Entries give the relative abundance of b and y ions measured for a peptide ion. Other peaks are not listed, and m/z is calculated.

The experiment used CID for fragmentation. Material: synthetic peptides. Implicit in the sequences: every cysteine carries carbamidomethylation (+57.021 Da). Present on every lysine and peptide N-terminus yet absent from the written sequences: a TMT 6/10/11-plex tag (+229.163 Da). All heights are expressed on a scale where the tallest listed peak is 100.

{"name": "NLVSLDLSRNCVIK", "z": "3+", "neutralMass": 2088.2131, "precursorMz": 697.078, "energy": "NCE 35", "x": [344.213, 376.276, 457.297, 489.360, 509.805, 553.321, 556.366, 588.428, 609.863, 614.367, 643.398, 667.377, 671.388, 723.919, 748.459, 751.403, 756.482, 767.435, 800.938, 816.969, 857.480, 862.502, 871.509, 873.511, 984.593, 1071.625], "ab": [10, 23, 11, 16, 3, 3, 15, 8, 100, 8, 44, 14, 5, 2, 6, 6, 6, 19, 9, 19, 13, 8, 65, 23, 4, 2], "ann": ["b1", "y1", "b2", "y2", "y6++", "y7++", "b3", "y3", "y8++", "b9++", "b4", "y9++", "b10++", "y10++", "y4", "b11++", "b5", "y11++", "b12++", "y12++", "b13++", "y5", "b6", "y13++", "b7", "b8"]}

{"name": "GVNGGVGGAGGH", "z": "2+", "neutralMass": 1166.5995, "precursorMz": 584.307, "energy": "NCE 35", "x": [213.098, 270.120, 277.638, 287.192, 306.148, 334.659, 341.157, 386.260, 391.681, 398.178, 441.215, 455.200, 500.303, 554.268, 557.324, 614.346, 668.311, 713.414, 770.436, 782.354, 827.457, 881.422, 898.494, 955.516, 1012.537], "ab": [18, 21, 1, 1, 2, 1, 11, 15, 3, 17, 5, 27, 6, 79, 44, 6, 6, 25, 19, 1, 20, 2, 39, 28, 100], "ann": ["y2", "y3", "y7++", "b1", "y8++", "y9++", "y4", "b2", "y10++", "y5", "y11++", "y6", "b3", "y7", "b4", "b5", "y9", "b6", "b7", "y10", "b8", "y11", "b9", "b10", "b11"]}

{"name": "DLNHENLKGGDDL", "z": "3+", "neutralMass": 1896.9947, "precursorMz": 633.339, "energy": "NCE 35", "x": [345.197, 355.195, 419.716, 458.281, 476.738, 533.280, 572.324, 663.846, 709.383, 711.909, 768.930, 777.410, 833.457, 838.426, 946.541, 1060.584, 1189.626], "ab": [24, 44, 44, 8, 100, 36, 56, 16, 32, 56, 8, 12, 36, 8, 16, 32, 4], "ann": ["b1", "b4++", "b5++", "b2", "b6++", "b7++", "b3", "y10++", "b4", "b8++", "b10++", "y12++", "y6", "b5", "y7", "y8", "y9"]}

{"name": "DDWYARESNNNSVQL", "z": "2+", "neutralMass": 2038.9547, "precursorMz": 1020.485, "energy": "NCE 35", "x": [345.197, 460.224, 646.303, 674.347, 683.815, 740.836, 788.390, 797.858, 809.367, 841.374, 875.422, 880.404, 890.908, 954.937, 1036.505, 1160.565, 1165.548, 1231.603, 1252.580, 1366.623, 1394.666, 1480.665, 1580.745, 1594.708, 1681.740, 1695.772, 1780.809], "ab": [10, 36, 6, 2, 4, 7, 1, 23, 9, 43, 4, 9, 32, 100, 4, 6, 8, 6, 2, 3, 4, 2, 32, 3, 2, 9, 6], "ann": ["b1", "b2", "b3", "y6", "b9++", "b10++", "y7", "b11++", "b4", "b12++", "y8", "b5", "b13++", "b14++", "b6", "y10", "b7", "y11", "b8", "b9", "y12", "b10", "y13", "b11", "b12", "y14", "b13"]}